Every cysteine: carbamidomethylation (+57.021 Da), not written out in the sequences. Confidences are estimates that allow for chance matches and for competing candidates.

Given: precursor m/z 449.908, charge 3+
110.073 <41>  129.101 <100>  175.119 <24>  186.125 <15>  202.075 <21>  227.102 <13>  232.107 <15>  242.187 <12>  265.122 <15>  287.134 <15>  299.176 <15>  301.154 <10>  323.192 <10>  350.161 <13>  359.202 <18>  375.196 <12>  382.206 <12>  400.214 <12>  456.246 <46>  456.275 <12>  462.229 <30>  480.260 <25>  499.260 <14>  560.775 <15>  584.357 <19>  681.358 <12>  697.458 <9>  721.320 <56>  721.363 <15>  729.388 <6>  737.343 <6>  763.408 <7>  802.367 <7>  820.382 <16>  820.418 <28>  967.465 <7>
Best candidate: VKDGKVCVSAER
Certainty: 98%
Calculated mass: 1346.6976 Da; Protein match: Outer dense fiber protein 1 (Odf1, Q61999); Location: 129-140; Measured neutral mass: 1346.702 Da; Order not fixed by the main ion series: V1-K2, D3-G4, C7-V8, A10-E11
Ion assignments:
mz,ion
175.12,y(1)
287.13,y(2)-NH3
375.20,y(3)
382.21,b(4)-H2O
400.21,b(4)
462.23,y(4)
560.78,y(10) 2+
721.32,y(6)
802.37,y(7)-H2O
820.38,y(7)

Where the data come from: Organism of origin: Mus musculus. Conditions of this sample: material: testis; genotype: PRSS37-EGFP knock-in heterozygous; extract: anti-GFP immunoprecipitation. enzyme=trypsin. Run on TripleTOF 5600.